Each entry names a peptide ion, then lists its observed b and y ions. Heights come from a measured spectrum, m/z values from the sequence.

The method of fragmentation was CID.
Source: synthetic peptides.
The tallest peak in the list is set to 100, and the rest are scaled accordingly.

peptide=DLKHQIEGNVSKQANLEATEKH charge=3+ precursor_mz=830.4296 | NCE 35
284.172 2 y(2)
357.213 1 b(3)
413.214 1 y(3)
494.272 1 b(4)
514.262 2 y(4)
567.799 2 b(10)(2+)
570.786 1 y(10)(2+)
585.299 5 y(5)
611.315 2 b(11)(2+)
622.331 4 b(5)
634.833 2 y(11)(2+)
675.362 4 b(12)(2+)
678.349 5 y(12)(2+)
714.342 5 y(6)
735.415 6 b(6)
739.392 3 b(13)(2+)
774.910 11 b(14)(2+)
784.905 12 y(14)(2+)
813.416 6 y(15)(2+)
864.457 6 b(7)
877.937 10 y(16)(2+)
888.474 10 b(16)(2+)
921.479 2 b(8)
934.479 15 y(17)(2+)
941.469 7 y(8)
952.995 13 b(17)(2+)
988.513 8 b(18)(2+)
998.508 17 y(18)(2+)
1012.506 9 y(9)
1035.522 2 b(9)
1039.037 8 b(19)(2+)
1067.038 70 y(19)(2+)
1103.559 38 b(20)(2+)
1131.085 2 y(20)(2+)
1134.590 6 b(10)
1140.564 6 y(10)
1167.606 100 b(21)(2+)
1221.622 2 b(11)
1268.659 1 y(11)
1349.717 2 b(12)
1355.691 2 y(12)

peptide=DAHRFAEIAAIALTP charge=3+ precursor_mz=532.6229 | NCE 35
217.118 2 y(2)
414.193 2 b(7)(2+)
470.735 3 b(8)(2+)
506.254 5 b(9)(2+)
514.324 1 y(5)
541.773 2 b(10)(2+)
598.315 4 b(11)(2+)
633.833 11 b(12)(2+)
690.375 20 b(13)(2+)
740.899 100 b(14)(2+)

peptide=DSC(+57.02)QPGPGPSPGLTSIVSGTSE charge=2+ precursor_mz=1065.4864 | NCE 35
363.097 3 b(3)
393.162 2 y(4)
480.194 18 y(5)
491.155 25 b(4)
579.262 16 y(6)
588.208 3 b(5)
645.230 12 b(6)
692.346 5 y(7)
742.282 9 b(7)
779.378 9 y(8)
799.304 16 b(8)
880.426 14 y(9)
896.357 3 b(9)
983.389 100 b(10)
993.510 8 y(10)
1050.531 6 y(11)
1080.442 3 b(11)
1137.463 5 b(12)
1147.584 38 y(12)
1234.616 5 y(13)
1250.547 8 b(13)
1331.669 12 y(14)
1351.595 8 b(14)
1388.690 5 y(15)
1438.627 6 b(15)
1485.743 14 y(16)
1542.765 5 y(17)
1551.711 18 b(16)
1639.817 52 y(18)
1650.779 41 b(17)
1737.811 8 b(18)
1767.876 5 y(19)

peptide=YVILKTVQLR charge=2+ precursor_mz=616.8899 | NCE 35
175.119 4 y(1)
263.139 25 b(2)
288.203 18 y(2)
309.205 2 b(5)(2+)
359.729 1 b(6)(2+)
372.740 10 y(6)(2+)
376.223 27 b(3)
409.263 8 b(7)(2+)
416.262 29 y(3)
429.282 7 y(7)(2+)
473.292 2 b(8)(2+)
485.824 48 y(8)(2+)
489.307 15 b(4)
515.330 18 y(4)
529.834 3 b(9)(2+)
535.358 12 y(9)(2+)
718.450 6 b(6)
744.473 100 y(6)
817.518 20 b(7)
857.557 41 y(7)
945.577 7 b(8)
970.641 23 y(8)
1058.661 22 b(9)
1069.709 1 y(9)

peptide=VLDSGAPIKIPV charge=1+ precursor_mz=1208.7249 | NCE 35
543.277 2 b(6)
640.330 1 b(7)
666.455 2 y(6)
753.414 7 b(8)
881.509 14 b(9)
994.593 100 b(10)
996.572 1 y(10)
1091.646 1 b(11)

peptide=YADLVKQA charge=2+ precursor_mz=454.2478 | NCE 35
218.114 10 y(2)
235.108 47 b(2)
337.198 3 y(6)(2+)
346.208 48 y(3)
350.135 31 b(3)
372.716 2 y(7)(2+)
409.724 73 b(7)(2+)
445.277 89 y(4)
463.219 12 b(4)
558.361 16 y(5)
562.287 44 b(5)
673.388 100 y(6)
690.382 20 b(6)
744.425 11 y(7)
818.441 23 b(7)

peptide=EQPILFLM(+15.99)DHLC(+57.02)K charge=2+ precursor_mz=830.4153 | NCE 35
258.108 2 b(2)
307.143 4 y(2)
420.228 3 y(3)
468.245 2 b(4)
557.286 7 y(4)
581.329 4 b(5)
596.796 3 y(9)(2+)
672.313 5 y(5)
701.865 100 y(11)(2+)
728.398 4 b(6)
757.363 4 b(12)(2+)
765.894 4 y(12)(2+)
819.349 8 y(6)
841.482 1 b(7)
932.433 18 y(7)
988.517 2 b(8)
1079.501 32 y(8)
1103.544 2 b(9)
1192.585 19 y(9)
1240.603 3 b(10)
1305.669 2 y(10)
1353.687 4 b(11)
1402.722 18 y(11)
1513.718 1 b(12)

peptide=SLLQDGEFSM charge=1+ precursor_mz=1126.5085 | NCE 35
384.159 1 y(3)
442.266 2 b(4)
557.293 9 b(5)
570.223 2 y(5)
614.314 5 b(6)
685.250 11 y(6)
743.357 27 b(7)
813.308 25 y(7)
890.425 44 b(8)
926.392 33 y(8)
977.457 100 b(9)

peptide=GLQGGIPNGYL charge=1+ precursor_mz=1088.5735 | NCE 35
526.298 6 b(6)
563.282 100 y(5)
676.366 3 y(6)
733.388 2 y(7)
737.394 2 b(8)
790.409 7 y(8)
794.416 3 b(9)
918.468 7 y(9)
957.479 24 b(10)